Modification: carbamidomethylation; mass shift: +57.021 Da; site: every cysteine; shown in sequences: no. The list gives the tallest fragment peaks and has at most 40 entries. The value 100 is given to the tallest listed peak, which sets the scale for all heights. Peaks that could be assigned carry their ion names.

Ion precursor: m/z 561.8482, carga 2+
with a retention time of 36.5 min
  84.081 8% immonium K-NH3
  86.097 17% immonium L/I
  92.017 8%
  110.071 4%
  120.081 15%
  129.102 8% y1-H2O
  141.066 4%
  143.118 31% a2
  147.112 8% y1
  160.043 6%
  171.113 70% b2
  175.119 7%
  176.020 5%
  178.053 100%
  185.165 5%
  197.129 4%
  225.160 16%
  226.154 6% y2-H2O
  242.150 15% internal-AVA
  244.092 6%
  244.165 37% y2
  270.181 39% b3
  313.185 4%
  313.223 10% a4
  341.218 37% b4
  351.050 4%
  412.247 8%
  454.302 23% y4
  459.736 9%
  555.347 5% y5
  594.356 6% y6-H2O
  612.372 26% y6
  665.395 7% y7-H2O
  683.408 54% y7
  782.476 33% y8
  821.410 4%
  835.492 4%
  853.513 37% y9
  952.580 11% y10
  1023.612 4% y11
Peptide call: VAVAVAGTPLPK
Reliability: very high
Modified residues: none | Formula: C52H91N13O14 | Error: +0.9 ppm | Backbone bonds with an ion: 10 of 11 | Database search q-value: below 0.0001 | Species: Amycolatopsis mediterranei | Precursor neutral mass: 1121.682 Da | Stretches of unproven order: P9-L10

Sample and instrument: The material is from Amycolatopsis mediterranei S699. Recorded for this sample: material: cells. Proteins were subjected to digestion with trypsin. The experiment used Q Exactive as its mass spectrometer.